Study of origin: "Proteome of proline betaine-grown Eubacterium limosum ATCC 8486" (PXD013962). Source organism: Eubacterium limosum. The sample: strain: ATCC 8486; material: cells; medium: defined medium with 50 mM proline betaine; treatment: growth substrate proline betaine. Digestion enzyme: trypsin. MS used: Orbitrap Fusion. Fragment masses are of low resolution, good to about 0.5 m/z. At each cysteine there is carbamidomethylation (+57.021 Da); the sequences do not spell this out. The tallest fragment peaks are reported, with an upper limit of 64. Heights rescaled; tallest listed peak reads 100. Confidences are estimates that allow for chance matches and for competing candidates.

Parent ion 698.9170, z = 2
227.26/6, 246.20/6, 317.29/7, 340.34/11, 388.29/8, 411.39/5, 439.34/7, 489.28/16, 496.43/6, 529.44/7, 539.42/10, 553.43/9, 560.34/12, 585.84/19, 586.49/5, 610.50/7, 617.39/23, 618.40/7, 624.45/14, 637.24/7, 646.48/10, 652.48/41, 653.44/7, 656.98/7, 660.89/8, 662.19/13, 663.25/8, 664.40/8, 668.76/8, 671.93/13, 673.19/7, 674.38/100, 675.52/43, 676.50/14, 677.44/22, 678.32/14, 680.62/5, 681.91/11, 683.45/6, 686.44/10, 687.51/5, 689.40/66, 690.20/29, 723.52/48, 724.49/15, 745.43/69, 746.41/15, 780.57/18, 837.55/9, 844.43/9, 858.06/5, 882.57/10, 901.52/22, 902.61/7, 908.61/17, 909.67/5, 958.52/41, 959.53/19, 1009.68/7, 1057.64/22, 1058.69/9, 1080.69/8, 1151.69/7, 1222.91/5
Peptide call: ILIVGGVAGGATAAAR
Estimated confidence: 99%
Modified residues: none
Chemical formula: C61H109N19O18
Matched intensity: 70%
Backbone bonds with an ion: 14 of 15
Observed mass: 1395.819 Da
Order not fixed by the main ion series: none
Fragment annotation:
227.26/6 (b2), 246.20/6 (y2), 317.29/7 (y3), 340.34/11 (b3), 388.29/8 (y4), 411.39/5 (a4), 439.34/7 (b4), 489.28/16 (y5), 496.43/6 (b5), 529.44/7 (y13²⁺), 539.42/10 (unassigned), 553.43/9 (b6), 560.34/12 (y6), 585.84/19 (y14²⁺), 586.49/5 (unassigned), 610.50/7 (unassigned), 617.39/23 (y7), 618.40/7 (y7 isotope), 624.45/14 (a7), 637.24/7 (unassigned), 646.48/10 (unassigned), 652.48/41 (b7), 653.44/7 (b7 isotope), 656.98/7 (unassigned), 660.89/8 (unassigned), 662.19/13 (unassigned), 663.25/8 (unassigned), 664.40/8 (unassigned), 668.76/8 (unassigned), 671.93/13 (unassigned), 673.19/7 (unassigned), 674.38/100 (y8), 675.52/43 (y8 isotope), 676.50/14 (unassigned), 677.44/22 (unassigned), 678.32/14 (unassigned), 680.62/5 (unassigned), 681.91/11 (unassigned), 683.45/6 (unassigned), 686.44/10 (unassigned), 687.51/5 (unassigned), 689.40/66 (unassigned), 690.20/29 (unassigned), 723.52/48 (b8), 724.49/15 (b8 isotope), 745.43/69 (y9), 746.41/15 (y9 isotope), 780.57/18 (b9), 837.55/9 (b10), 844.43/9 (y10), 858.06/5 (unassigned), 882.57/10 (unassigned), 901.52/22 (y11), 902.61/7 (y11 isotope), 908.61/17 (b11), 909.67/5 (b11 isotope), 958.52/41 (y12), 959.53/19 (y12 isotope), 1009.68/7 (b12), 1057.64/22 (y13), 1058.69/9 (y13 isotope), 1080.69/8 (b13), 1151.69/7 (b14), 1222.91/5 (b15)